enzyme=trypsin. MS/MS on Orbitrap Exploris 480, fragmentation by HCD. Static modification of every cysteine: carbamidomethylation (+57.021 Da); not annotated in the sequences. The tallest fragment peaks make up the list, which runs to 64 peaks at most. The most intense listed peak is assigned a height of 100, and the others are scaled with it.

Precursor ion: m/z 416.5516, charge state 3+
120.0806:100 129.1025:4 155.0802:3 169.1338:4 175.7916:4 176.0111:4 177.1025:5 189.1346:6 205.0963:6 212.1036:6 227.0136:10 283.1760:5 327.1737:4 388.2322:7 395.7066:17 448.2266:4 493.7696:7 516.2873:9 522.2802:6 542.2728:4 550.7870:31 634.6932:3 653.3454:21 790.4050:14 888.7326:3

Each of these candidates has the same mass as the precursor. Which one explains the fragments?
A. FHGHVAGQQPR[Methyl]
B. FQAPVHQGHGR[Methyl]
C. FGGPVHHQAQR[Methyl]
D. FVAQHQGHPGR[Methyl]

C, which is FGGPVHHQAQR[Methyl].

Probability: 0.90
Fragment ions:
120.0806 → immonium F
550.7870 → y10++
653.3454 → y5
395.7066 → y6++
790.4050 → y6
516.2873 → y4
388.2322 → y3
493.7696 → y8++
522.2802 → y9++
189.1346 → y1
205.0963 → b2
212.1036 → GGP internal
177.1025 → a2
542.2728 → y10-NH3++
327.1737 → y5++
155.0802 → GP internal